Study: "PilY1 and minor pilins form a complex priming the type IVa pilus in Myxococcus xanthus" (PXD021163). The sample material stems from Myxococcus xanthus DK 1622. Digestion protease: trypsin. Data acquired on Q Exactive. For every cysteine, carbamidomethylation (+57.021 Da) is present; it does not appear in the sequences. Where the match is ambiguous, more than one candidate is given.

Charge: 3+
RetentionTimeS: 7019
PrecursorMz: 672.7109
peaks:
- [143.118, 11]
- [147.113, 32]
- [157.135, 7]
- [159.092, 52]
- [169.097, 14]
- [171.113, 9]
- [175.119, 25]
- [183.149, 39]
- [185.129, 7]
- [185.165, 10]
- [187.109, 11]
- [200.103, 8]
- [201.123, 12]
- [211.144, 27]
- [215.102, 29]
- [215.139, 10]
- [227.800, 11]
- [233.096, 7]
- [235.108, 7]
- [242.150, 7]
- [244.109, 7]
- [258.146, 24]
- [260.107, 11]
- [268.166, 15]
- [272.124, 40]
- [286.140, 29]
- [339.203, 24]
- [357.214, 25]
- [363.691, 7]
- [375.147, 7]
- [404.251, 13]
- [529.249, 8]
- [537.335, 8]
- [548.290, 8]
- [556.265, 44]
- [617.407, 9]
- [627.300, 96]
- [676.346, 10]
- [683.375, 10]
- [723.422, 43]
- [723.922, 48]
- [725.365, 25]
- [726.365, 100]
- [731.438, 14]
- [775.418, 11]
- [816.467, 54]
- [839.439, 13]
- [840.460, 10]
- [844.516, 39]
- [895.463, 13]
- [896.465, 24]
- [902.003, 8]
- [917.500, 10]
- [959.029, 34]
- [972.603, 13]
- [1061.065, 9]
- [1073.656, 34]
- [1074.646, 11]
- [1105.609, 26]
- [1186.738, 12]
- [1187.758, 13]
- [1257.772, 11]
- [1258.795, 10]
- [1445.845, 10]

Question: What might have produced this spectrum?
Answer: VN(deam)GLWGMALTKLDVLSGLK - high, 99%

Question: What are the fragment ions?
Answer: 147.113 (y1+), 159.092 (W immonium), 187.109 (a2+), 215.102 (b2+), 258.146 (internal LSG), 260.107 (internal GMA), 272.124 (b3+), 286.140 (internal N(deam)GL), 357.214 (y7-H2O++), 375.147 (internal WGM), 404.251 (y4+), 537.335 (y10++), 723.422 (y14++), 723.922 (y14++ iso1), 731.438 (y7+), 816.467 (y15++), 844.516 (y8+), 959.029 (y18++), 972.603 (y9+), 1073.656 (y10+), 1186.738 (y11+), 1257.772 (y12+), 1445.845 (y14+)

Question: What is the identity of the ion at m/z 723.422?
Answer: m/z 723.422 is assigned as y14++, that is, the last 14 residues (GMALTKLDVLSGLK), charge 2+.